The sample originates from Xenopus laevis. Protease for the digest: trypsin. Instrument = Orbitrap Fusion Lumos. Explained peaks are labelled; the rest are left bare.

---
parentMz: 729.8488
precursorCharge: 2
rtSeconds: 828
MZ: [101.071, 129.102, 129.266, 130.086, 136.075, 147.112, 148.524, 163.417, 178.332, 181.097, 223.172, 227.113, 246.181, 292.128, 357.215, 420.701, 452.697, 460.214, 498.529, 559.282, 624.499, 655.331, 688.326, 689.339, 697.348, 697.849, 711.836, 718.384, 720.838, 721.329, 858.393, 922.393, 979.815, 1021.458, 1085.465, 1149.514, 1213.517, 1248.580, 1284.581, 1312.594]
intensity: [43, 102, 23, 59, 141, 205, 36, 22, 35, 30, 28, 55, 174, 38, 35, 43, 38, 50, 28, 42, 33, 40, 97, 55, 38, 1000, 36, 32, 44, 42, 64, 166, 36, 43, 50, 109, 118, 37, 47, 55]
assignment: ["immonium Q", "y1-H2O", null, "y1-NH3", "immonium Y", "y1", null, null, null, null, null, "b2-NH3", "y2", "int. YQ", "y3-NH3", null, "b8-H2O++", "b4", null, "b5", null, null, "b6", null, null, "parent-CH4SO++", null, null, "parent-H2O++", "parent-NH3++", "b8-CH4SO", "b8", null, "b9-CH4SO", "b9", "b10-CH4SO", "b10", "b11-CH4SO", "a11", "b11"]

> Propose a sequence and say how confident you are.
  SRSEVESM(+15.99)YQVK	firm

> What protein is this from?
Keratin, type II cytoskeletal 8 (krt8.L, A0A974DRN8), residues 282 to 293.

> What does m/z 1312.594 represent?
m/z 1312.594 represents b11, namely the first 11 residues (SRSEVESMYQV), charge 1+.

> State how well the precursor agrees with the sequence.
Calculation gives m/z 729.8483, hence an error of +0.7 ppm.